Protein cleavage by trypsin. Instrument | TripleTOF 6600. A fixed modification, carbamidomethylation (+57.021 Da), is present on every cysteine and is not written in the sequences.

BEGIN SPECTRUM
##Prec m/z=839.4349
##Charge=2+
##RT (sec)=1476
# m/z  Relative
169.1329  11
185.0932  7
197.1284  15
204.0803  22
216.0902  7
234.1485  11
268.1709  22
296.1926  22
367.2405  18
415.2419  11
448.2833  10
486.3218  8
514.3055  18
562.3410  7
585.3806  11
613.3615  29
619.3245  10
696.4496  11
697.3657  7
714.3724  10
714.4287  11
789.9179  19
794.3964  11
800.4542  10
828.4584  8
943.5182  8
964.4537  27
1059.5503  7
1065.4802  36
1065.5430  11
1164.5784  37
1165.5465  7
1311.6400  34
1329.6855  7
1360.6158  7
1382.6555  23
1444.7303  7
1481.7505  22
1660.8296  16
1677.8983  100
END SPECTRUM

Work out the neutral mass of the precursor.
The value is 1676.855 Da, the product of (m/z − 1.00728) and 2.

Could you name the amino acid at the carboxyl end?
The residue is lysine (K).

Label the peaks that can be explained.
1164.5784 (y11+) | 1065.4802 (y10+) | 1311.6400 (y12+) | 613.3615 (b6+) | 964.4537 (y9+) | 1382.6555 (y13+) | 268.1709 (PVA internal) | 296.1926 (b3+) | 1481.7505 (y14+) | 789.9179 (y15++) | 367.2405 (b4+) | 514.3055 (b5+) | 197.1284 (b2+) | 415.2419 (PVAF internal) | 585.3806 (a6+) | 714.4287 (b7+) | 169.1329 (a2+) | 234.1485 (y2+) | 448.2833 (y4+) | 619.3245 (y6+) | 828.4584 (b8+) | 562.3410 (y5+) | 1059.5503 (b10+) | 1444.7303 (b14+)

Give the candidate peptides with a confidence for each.
VPVAFVTNACGNTLSK - firm

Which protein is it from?
HAD hydrolase, family IIA (T265_06986, A0A074ZEH7), residues 51 to 66 (other genes whose proteins hold it: 1).